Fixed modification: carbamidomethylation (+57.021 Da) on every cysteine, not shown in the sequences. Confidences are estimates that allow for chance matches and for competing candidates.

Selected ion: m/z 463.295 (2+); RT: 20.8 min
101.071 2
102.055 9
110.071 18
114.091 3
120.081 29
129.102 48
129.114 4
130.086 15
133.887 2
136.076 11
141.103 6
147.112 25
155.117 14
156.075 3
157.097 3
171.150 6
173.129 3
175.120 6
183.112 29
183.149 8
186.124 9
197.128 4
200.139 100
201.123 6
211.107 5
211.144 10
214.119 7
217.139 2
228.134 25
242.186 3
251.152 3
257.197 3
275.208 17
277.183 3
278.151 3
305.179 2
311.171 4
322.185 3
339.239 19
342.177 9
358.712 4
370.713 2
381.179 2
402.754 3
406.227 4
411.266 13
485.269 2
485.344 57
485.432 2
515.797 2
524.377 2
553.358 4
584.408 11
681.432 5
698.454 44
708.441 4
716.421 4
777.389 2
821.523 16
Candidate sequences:
#1 NINVPIKK 98%
Formula: C42H76N12O11
Monoisotopic mass: 924.5757 Da
Intensity explained: 64%
Bonds covered: 5 of 7
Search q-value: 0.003
Residues whose order the peaks leave open: N1-I2, P5-I6
Fragment ions: 129.102 y1-H2O, 130.086 y1-NH3, 147.112 y1, 183.149 internal-PI-CO, 186.124 internal-NV-CO, 197.128 internal-VP, 200.139 a2, 211.107 b2-NH3, 211.144 internal-PI, 214.119 internal-NV, 228.134 b2, 242.186 internal-IK, 257.197 y2-H2O, 275.208 y2, 311.171 internal-NVP, 339.239 internal-PIK, 342.177 b3, 485.344 y4, 584.408 y5, 681.432 y6-NH3, 698.454 y6

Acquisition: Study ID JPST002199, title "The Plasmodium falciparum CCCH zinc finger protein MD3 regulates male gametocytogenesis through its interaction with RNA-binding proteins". Experimental condition: organism: Plasmodium falciparum. Peptides were generated by digestion with trypsin. Method used for fragmentation: HCD.